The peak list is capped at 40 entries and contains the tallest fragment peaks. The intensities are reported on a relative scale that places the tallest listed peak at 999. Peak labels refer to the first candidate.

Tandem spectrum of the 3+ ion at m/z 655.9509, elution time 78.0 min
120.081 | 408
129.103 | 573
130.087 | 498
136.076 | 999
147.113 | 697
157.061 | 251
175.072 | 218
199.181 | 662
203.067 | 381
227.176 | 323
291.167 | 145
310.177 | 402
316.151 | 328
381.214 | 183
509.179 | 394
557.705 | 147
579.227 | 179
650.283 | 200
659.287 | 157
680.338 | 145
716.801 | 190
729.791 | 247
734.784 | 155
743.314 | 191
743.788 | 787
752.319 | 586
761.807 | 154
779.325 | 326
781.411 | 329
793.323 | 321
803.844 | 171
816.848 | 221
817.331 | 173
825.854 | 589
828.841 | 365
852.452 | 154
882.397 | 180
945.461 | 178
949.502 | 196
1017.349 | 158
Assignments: y1 +K (147.113), y2 +Y (310.177), y3 +A (381.214), y7 (781.411), y8 +A (852.452), y9 +P (949.502), y13^2 (716.801), y14^2 +A (752.319), y15^2 +F (825.854), y16^2 +L (882.397), b2 +SD (203.067), b3 +L (316.151), b9 (1017.349), y1-H2O (129.103), y1-NH3 (130.087), y14-H2O^2 (743.314), y15-H2O^2 (816.848), a2 (175.072), parent-NH3^3 (650.283), immonium F (120.081), immonium Y (136.076)
Assignment: SDLFADESNPAATEVAYK and a calcium ion in place of two protons (+37.947 Da), position not fixed by the fragments (fairly confident)
Observed mass: 1964.831 Da

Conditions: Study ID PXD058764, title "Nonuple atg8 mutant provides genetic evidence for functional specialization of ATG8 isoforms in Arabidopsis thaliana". The origin of the sample is Arabidopsis thaliana. Experimental condition: strain: Col-0; material: seedlings, 7-day-old; extract: streptavidin pull-down of biotinylated proteins, on-bead trypsin digest. Enzyme: trypsin. Fragmentation by HCD; spectra measured on Orbitrap Exploris 480.